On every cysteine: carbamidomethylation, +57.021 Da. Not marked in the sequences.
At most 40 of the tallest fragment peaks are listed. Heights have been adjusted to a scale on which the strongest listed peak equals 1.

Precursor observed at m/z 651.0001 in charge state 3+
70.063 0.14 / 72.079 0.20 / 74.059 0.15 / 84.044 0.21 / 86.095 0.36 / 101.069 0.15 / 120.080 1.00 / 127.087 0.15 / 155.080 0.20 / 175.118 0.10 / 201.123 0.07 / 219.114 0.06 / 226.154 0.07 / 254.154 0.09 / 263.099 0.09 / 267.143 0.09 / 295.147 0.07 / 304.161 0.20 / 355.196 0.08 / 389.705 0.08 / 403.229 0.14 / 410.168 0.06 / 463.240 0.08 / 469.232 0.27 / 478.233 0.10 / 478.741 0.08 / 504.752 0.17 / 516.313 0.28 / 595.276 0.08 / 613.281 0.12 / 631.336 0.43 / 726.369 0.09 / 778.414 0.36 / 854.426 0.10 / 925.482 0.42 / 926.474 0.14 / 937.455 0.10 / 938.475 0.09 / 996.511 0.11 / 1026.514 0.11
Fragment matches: 175.118: y1, 304.161: y2, 403.229: y3, 516.313: y4, 631.336: y5, 778.414: y6, 389.705: y6^2, 925.482: y7, 463.240: y7^2, 996.511: y8, 155.080: b2, 254.154: b3, 355.196: b4, 613.281: b6, 726.369: b7, 854.426: b8, 1026.514: b10, 938.475: y16-H2O^2, 595.276: b6-H2O, 937.455: b9-H2O, 127.087: a2, 226.154: a3, 201.123: int VT, 219.114: int AF, 410.168: int FFD, 70.063: immonium P, 72.079: immonium V, 74.059: immonium T, 84.044: immonium E-H2O, 86.095: immonium L/I, 120.080: immonium F
Proposed peptide: GPVTEELQTAFFDLVER
Match confidence: 99%
Alternatives: none found
Chemical formula: C88H135N21O29
Matched intensity: 83%
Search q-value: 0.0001
Protein: Branched-chain-amino-acid aminotransferase (ilvE2, I3R1E3)
Location: 281-297
Organism: Haloferax mediterranei

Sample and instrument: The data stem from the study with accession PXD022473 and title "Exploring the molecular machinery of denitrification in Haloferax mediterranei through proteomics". Taxon: Haloferax mediterranei ATCC 33500. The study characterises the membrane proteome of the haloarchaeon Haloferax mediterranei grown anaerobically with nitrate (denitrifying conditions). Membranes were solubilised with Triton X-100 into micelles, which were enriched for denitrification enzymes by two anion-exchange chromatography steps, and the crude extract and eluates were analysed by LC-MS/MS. Membrane pellet solubilised with Triton X-100, enriched by DEAE-Sepharose then Q-Sepharose; TCA precipitation, reduction, alkylation, trypsin in-solution digestion, C18 desalting; Agilent 1290 LC with AdvanceBio peptide mapping column, 6550 QTOF, positive ESI, Auto MS/MS top 20. Sample conditions: strain: R-4 (ATCC 33500); material: membrane fraction (detergent micelles); genotype: wild type; treatment: anaerobic with 50 mM nitrate (denitrifying); time: 6 days anaerobic incubation; medium: 20% salt water with 0.5% yeast extract; extract: Triton X-100 solubilised membrane proteins; method: reversed-phase peptide LC, positive ESI QTOF, Auto MS/MS. Peptides were produced with trypsin as the protease. The experiment used CID for fragmentation.